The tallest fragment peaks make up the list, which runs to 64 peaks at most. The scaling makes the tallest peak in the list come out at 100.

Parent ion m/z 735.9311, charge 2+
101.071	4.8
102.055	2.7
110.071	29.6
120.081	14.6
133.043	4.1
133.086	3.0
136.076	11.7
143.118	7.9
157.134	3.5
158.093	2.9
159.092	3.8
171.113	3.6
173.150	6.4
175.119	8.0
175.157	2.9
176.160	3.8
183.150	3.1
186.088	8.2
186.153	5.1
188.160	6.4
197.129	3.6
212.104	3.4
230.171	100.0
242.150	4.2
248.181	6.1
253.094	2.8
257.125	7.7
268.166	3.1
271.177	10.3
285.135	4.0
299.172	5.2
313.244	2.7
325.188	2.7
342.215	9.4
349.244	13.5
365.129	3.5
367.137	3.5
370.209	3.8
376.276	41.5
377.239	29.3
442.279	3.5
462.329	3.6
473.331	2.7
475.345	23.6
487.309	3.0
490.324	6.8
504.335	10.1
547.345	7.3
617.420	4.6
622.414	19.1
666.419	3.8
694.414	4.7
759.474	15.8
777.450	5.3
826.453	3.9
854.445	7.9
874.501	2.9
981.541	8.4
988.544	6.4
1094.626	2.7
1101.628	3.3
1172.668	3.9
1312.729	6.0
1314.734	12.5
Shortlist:
* (tmt)-FIGFC(cam)IQK(tmt): 99%
PTMs: a TMT 6/10/11-plex tag on the N-terminus, carbamidomethylation on C5 and a TMT 6/10/11-plex tag on K8; Formula: C64[13C]8H113N13[15N]2O15S; Monoisotopic mass: 1469.8470 Da; Matched intensity: 50%; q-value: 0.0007; From protein: UDP-N-acetylhexosamine pyrophosphorylase (UAP1, Q16222); Taxon: Homo sapiens; Measured neutral mass: 1469.848 Da; Residues the ladder does not order: none
Matched peaks: y1 (376.276) | y2 (504.335) | y3 (617.420) | y4 (777.450) | y6 (981.541) | y7 (1094.626) | b1 (377.239) | b2 (490.324) | b3 (547.345) | b4 (694.414) | b5 (854.445) | y2-NH3 (487.309) | a1 (349.244) | a2 (462.329) | a4 (666.419) | a5 (826.453) | GFC(cam) internal (365.129) | imm Q (101.071) | imm F (120.081) | imm C(cam) (133.043) | tag ion (230.171)

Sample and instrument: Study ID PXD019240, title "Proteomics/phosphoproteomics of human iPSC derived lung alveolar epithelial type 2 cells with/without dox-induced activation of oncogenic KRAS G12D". This sample is of Homo sapiens origin. Sample details: strain: iPSC line with NKX2-1 GFP and SFTPC tdTomato reporters; material: iPSC-derived alveolar epithelial type 2 cells; genotype: doxycycline-inducible KRAS G12D in AAVS1; extract: whole proteome; tmt mix: doxycycline vs vehicle. The digesting enzyme was trypsin. Instrument: Q Exactive HF-X. The software merged each recognised isotope cluster into one peak at charge 1.